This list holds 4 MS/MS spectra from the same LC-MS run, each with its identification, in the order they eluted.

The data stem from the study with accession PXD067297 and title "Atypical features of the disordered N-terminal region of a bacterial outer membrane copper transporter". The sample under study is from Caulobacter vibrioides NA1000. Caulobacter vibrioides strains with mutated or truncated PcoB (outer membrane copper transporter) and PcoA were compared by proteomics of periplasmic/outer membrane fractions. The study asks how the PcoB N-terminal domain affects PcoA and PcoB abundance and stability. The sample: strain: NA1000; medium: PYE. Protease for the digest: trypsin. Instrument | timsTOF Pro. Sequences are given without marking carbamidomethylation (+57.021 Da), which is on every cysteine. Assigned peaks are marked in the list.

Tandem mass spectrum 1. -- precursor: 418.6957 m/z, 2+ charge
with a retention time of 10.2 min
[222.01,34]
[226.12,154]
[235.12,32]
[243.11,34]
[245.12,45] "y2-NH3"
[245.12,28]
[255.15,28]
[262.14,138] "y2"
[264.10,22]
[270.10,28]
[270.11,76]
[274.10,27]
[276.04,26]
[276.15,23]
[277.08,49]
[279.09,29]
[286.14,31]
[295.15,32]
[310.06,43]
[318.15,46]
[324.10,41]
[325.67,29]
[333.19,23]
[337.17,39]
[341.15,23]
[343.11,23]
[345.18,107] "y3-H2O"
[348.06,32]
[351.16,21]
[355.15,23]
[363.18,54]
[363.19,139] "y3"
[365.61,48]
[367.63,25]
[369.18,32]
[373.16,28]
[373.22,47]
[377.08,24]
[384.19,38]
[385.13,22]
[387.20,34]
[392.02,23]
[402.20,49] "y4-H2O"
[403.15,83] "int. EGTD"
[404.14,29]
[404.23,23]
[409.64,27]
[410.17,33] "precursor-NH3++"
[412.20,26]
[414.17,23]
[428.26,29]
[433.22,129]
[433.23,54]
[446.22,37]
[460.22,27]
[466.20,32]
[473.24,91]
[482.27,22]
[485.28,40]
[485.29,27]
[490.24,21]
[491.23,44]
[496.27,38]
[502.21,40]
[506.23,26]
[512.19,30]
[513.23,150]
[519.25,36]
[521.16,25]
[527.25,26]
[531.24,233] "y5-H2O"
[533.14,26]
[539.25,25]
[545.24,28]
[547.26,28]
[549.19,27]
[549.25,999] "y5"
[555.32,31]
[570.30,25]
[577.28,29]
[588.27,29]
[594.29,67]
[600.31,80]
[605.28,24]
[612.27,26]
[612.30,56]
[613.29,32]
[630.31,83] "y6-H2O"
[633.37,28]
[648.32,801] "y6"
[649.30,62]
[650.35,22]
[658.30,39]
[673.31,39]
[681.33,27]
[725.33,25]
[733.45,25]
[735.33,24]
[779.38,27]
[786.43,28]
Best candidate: GMVEGTDK 90%
Chemical formula: C33H57N9O14S; Calculated mass: 835.3746 Da; Protein: Inositol-1-monophosphatase (suhB, Q9A3D5); Position in protein: 63-70; Measured neutral mass: 835.377 Da

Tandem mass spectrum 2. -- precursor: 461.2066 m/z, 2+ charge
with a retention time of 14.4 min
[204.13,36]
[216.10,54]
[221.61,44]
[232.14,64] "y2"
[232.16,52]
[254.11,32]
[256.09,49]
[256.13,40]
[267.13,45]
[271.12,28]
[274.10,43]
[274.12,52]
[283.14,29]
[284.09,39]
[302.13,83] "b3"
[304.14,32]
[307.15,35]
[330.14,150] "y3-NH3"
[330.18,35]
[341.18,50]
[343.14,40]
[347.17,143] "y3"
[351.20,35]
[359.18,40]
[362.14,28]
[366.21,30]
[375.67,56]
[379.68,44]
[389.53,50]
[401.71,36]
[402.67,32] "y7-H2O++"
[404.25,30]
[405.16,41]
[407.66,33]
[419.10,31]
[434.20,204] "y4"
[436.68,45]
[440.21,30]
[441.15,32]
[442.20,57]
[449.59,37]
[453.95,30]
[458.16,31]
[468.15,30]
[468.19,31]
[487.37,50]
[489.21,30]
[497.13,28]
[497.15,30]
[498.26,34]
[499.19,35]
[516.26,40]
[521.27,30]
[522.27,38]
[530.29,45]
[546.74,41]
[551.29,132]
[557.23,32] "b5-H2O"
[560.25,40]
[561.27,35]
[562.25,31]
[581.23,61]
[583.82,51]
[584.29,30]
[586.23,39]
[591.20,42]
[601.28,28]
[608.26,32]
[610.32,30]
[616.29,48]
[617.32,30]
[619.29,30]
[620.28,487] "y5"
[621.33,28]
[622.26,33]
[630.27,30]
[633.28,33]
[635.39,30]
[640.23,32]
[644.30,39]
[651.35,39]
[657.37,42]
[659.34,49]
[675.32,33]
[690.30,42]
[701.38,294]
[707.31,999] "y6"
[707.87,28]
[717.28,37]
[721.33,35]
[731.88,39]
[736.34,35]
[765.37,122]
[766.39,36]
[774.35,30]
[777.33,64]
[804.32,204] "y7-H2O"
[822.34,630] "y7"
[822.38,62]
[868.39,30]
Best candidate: VDSWSDGR 99%
Chemical formula: C38H56N12O15; Calculated mass: 920.3988 Da; Protein: Penicillin-binding protein (CCNA_02190, A0A0H3CA22); Position in protein: 677-684; Measured neutral mass: 920.399 Da

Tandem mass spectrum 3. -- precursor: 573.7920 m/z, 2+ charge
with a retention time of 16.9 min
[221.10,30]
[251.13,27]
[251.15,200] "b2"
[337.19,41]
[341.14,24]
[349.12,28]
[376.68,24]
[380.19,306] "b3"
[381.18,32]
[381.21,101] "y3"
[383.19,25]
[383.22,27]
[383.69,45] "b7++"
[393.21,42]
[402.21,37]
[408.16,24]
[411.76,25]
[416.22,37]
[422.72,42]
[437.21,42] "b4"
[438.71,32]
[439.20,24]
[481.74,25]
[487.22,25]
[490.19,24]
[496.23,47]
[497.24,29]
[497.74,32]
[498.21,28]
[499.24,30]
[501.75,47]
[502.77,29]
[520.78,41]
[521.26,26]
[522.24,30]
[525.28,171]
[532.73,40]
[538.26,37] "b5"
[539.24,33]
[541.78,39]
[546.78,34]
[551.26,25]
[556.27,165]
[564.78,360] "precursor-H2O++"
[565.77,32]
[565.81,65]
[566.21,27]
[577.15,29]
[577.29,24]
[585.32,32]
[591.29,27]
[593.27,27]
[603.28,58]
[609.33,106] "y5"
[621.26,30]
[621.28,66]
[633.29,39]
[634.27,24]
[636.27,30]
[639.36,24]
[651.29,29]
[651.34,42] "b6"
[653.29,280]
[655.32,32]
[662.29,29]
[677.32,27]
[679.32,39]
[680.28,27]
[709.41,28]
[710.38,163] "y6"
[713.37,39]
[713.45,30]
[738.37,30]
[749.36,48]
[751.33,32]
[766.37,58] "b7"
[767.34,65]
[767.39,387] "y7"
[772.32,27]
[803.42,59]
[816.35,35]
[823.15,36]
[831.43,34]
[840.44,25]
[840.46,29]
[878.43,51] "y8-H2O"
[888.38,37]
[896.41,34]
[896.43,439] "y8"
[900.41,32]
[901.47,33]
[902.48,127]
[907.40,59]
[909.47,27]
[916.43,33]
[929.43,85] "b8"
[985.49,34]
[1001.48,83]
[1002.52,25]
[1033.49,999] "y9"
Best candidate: LHEGTLDYAK 99%
Chemical formula: C51H79N13O17; Calculated mass: 1145.5717 Da; Protein: Acyl-CoA dehydrogenase, short-chain specific (CCNA_01369, A0A0H3C7X5); Position in protein: 253-262; Measured neutral mass: 1145.569 Da

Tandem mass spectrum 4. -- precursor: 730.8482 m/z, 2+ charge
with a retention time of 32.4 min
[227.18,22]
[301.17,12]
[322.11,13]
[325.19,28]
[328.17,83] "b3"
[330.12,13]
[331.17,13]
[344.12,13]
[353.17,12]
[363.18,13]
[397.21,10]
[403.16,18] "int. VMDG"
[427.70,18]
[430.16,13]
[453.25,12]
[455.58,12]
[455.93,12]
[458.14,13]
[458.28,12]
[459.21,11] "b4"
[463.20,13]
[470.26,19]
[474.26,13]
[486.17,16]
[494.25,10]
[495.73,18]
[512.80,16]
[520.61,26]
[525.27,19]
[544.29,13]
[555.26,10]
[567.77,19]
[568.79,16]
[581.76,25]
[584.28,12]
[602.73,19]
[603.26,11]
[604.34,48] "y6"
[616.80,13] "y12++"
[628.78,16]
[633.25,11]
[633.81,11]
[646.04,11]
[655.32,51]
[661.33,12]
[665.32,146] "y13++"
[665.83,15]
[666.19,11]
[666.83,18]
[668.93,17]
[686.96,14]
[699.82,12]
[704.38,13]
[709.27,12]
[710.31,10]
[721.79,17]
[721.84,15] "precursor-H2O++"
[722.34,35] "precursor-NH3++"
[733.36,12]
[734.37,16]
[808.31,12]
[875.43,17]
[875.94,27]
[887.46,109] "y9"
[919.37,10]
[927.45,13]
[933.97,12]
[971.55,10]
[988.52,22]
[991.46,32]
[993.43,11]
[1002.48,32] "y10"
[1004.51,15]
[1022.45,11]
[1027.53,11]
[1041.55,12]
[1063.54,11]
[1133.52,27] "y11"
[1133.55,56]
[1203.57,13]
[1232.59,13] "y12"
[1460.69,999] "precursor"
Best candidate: MPVMDGPEAASSLR 90%
Chemical formula: C60H101N17O21S2; Calculated mass: 1459.6799 Da; Protein: histidine kinase (CCNA_02409, A0A0H3C903); Position in protein: 521-534; Measured neutral mass: 1459.682 Da